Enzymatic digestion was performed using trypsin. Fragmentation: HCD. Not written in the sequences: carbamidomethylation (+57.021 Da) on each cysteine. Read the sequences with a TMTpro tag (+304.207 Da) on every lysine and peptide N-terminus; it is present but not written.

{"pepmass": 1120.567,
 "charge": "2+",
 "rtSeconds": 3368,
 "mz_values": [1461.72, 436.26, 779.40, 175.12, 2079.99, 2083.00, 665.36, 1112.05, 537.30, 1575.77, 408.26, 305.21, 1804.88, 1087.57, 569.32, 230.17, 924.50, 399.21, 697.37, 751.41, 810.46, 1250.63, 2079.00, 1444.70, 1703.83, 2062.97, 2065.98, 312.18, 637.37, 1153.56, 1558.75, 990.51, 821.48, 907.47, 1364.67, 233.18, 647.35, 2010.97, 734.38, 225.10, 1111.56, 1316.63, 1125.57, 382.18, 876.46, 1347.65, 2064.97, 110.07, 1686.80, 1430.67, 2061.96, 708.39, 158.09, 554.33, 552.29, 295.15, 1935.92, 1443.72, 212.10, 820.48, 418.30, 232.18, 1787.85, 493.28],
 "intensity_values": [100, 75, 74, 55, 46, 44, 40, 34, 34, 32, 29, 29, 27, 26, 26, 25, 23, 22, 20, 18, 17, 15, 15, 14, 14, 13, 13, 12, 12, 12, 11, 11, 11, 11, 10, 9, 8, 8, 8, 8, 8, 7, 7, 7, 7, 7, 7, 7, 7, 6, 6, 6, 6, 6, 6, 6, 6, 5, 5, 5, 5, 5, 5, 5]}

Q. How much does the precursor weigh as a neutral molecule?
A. 2239.119 Da, calculated as (m/z − 1.00728) × 2.

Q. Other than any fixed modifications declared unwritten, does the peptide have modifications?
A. No reportable modification.

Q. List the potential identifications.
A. MTQNPNYYNLQGISHR
Confidence: secure

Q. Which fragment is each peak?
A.
y12	1461.72
b1	436.26
b4	779.40
y1	175.12
b3	665.36
prec-NH3²⁺	1112.05
b2	537.30
y13	1575.77
a1	408.26
intact tag	305.21
y15	1804.88
y9	1087.57
y5	569.32
y8	924.50
y3	399.21
y6	697.37
a4	751.41
y7	810.46
y10	1250.63
y12-NH3	1444.70
y14	1703.83
y2	312.18
a3	637.37
b7	1153.56
y13-NH3	1558.75
b6	990.51
y8-NH3	907.47
y11	1364.67
b3-H2O	647.35
internal-SH	225.10
prec-H2O²⁺	1111.56
b8	1316.63
a7	1125.57
y3-NH3	382.18
b5	876.46
y11-NH3	1347.65
imm(H)	110.07
y14-NH3	1686.80
b9	1430.67
y1-NH3	158.09
y5-NH3	552.29
y2-NH3	295.15
y12-H2O	1443.72
internal-NP	212.10
y15-NH3	1787.85

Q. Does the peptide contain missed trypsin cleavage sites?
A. None.

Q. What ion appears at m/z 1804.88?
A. m/z 1804.88 is identified as y15, representing the last 15 residues (TQNPNYYNLQGISHR), charge 1+.

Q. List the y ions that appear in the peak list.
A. y1, y2, y3, y5, y6, y7, y8, y9, y10, y11, y12, y13, y14 and y15.

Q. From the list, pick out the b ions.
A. b1, b2, b3, b4, b5, b6, b7, b8 and b9.